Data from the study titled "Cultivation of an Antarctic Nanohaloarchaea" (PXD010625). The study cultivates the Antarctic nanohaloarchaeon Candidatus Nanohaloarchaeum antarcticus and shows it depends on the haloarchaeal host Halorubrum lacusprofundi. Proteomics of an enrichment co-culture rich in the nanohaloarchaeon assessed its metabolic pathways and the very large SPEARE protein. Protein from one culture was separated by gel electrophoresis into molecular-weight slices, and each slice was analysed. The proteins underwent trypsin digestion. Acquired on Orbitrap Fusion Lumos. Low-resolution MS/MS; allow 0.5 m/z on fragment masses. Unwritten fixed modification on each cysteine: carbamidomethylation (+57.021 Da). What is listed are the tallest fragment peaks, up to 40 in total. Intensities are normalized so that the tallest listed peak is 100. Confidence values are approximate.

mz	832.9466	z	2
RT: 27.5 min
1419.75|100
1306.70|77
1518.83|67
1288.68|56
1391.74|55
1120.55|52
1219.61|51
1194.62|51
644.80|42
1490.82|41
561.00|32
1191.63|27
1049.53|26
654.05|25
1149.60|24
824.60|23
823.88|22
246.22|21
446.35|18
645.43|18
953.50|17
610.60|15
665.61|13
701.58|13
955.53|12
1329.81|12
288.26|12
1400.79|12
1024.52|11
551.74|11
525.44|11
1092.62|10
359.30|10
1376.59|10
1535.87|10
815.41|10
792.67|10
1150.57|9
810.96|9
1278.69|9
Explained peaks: 246.22: y2, 359.30: y3, 446.35: y4, 1329.81: y12, 665.61: y12++, 1400.79: y13, 1049.53: b9, 525.44: b9++, 1120.55: b10, 561.00: b10++, 1219.61: b11, 610.60: b11++, 1306.70: b12, 654.05: b12++, 1419.75: b13, 1518.83: b14, 1288.68: b12-H2O, 1191.63: a11, 1278.69: a12, 1391.74: a13, 1490.82: a14, 823.88: parent-H2O++
Match: YTAPTRETEAVSLVK
P(correct): 99%
Elemental formula: C73H121N19O25; Calculated monoisotopic mass: 1663.8781 Da; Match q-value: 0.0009; Observed mass: 1663.879 Da; Order not shown by the fragments: Y1-T2, P4-E9